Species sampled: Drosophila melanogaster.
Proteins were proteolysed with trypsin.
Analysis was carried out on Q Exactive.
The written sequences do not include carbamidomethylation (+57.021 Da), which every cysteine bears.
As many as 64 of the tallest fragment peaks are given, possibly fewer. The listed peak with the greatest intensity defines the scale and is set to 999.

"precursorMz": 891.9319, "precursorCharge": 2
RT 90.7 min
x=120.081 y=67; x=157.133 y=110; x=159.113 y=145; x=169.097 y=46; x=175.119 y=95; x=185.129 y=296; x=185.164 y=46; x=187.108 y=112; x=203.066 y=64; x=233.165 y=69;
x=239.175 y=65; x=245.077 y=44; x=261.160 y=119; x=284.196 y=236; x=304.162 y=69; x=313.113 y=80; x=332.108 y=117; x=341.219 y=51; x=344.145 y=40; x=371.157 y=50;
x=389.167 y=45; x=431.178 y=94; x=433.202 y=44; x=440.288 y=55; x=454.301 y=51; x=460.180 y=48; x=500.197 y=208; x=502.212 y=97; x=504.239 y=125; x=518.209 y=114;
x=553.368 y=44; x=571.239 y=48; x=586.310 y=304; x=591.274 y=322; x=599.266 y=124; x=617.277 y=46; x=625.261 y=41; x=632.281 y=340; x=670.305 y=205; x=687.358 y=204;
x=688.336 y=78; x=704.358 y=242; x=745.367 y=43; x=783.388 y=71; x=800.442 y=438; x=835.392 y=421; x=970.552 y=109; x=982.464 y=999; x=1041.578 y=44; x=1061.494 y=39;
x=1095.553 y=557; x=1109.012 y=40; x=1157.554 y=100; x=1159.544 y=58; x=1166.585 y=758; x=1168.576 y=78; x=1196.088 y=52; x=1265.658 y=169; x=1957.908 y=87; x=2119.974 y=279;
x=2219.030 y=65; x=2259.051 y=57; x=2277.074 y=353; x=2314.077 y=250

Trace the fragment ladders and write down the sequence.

Neutral mass 1781.849 Da (precursor m/z 891.9319, 2+).

From the C-terminus, the y series, with water plus one proton (19.018) as its origin:
y1 175.119: +156.101 = R
y2 304.162: +129.043 = E
y3 433.202: +129.040 = E
y4 504.239: +71.037 = A
y5 591.274: +87.035 = S
y6 704.358: +113.084 = L/I
y7 835.392: +131.034 = M
y8 982.464: +147.072 = F
y9 1095.553: +113.089 = L/I
y10 1166.585: +71.032 = A
y11 1265.658: +99.073 = V
The whole peptide (MH+) lies 517.20 above the last y ion, matching a gap that this step does not resolve

With a proton (1.007) as the starting point, the b ladder from the N-terminus reads:
b2 187.108: +186.101 = possibly S + V
b4 389.167: +202.059 = possibly A + M, or D + S
b5 518.209: +129.042 = E
b6 617.277: +99.068 = V

Result: <gap 186.101><gap 202.059>EVALFMLSAEER, incomplete where a mass is shown. L = Leu or Ile.

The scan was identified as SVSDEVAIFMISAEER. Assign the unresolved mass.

Gap 186.101 -> SV (186.100)
Gap 202.059 -> SD (202.059)
Its calculated mass is 1781.851 Da, and the precursor gives 1781.849.

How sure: secure
Peak annotations: 982.46 = y8+; 1166.59 = y10+; 1095.55 = y9+; 835.39 = y7+; 591.27 = y5+; 704.36 = y6+; 500.20 = b5-H2O+; 670.31 = b7-H2O+; 1265.66 = y11+; 159.11 = a2+; 504.24 = y4+; 599.27 = b6-H2O+; 261.16 = IF internal; 332.11 = SDE internal; 518.21 = b5+; 187.11 = b2+; 175.12 = y1+; 431.18 = VSDE internal; 783.39 = b8-H2O+; 233.17 = IF-CO internal; 304.16 = y2+; 120.08 = imm F; 203.07 = SD internal; 371.16 = b4-H2O+; 617.28 = b6+; 169.10 = b2-H2O+; 389.17 = b4+; 433.20 = y3+; 245.08 = DE internal; 344.15 = DEV internal; 1061.49 = b10-H2O+
Probably co-isolated: ALVIGVYADEEDKNDAGILTPAGWR, charge 3, m/z 891.79; its peaks: 185.13 = b2+; 284.20 = b3+; 454.30 = b5+; 553.37 = b6+; 586.31 = y5+; 687.36 = y6+; 800.44 = y7+; 970.55 = y9+; 1041.58 = y10+; 2277.07 = y21+